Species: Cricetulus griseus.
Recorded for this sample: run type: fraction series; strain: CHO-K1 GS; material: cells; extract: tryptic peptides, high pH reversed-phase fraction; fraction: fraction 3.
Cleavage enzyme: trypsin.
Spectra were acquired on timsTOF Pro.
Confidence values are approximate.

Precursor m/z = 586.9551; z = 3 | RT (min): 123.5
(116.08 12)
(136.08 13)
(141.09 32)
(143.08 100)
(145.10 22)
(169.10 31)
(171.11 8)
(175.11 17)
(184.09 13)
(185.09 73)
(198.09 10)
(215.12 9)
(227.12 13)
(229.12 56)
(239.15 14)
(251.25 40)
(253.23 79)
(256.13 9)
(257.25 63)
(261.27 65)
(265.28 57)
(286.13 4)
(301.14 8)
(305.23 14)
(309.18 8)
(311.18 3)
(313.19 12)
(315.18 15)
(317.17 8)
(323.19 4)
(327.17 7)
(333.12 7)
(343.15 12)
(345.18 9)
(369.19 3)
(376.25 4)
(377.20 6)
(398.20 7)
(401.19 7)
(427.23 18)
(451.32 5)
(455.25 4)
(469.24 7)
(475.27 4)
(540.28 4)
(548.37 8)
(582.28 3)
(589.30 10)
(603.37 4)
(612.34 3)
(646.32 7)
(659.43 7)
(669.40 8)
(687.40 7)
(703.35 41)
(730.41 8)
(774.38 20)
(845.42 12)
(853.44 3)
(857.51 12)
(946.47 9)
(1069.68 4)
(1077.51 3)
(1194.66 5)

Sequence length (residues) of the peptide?
It has 22 residues.

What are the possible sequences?
[Acetyl]-AAAAAAAAAMTAAGGGGAGTAR
Confidence: 99%
Alternatives: n/a

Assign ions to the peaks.
185.09 b2+
256.13 b3+
327.17 b4+
398.20 b5+
469.24 b6+
540.28 b7+
589.30 y7+
646.32 y8+
703.35 y9+
774.38 y10+
845.42 y11+
946.47 y12+
1077.51 y13+

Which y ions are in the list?
y7, y8, y9, y10, y11, y12 and y13.

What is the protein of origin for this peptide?
ADP-ribosylhydrolase ARH3 (Adprs, A0A8C2N2N6), residues 2 to 23.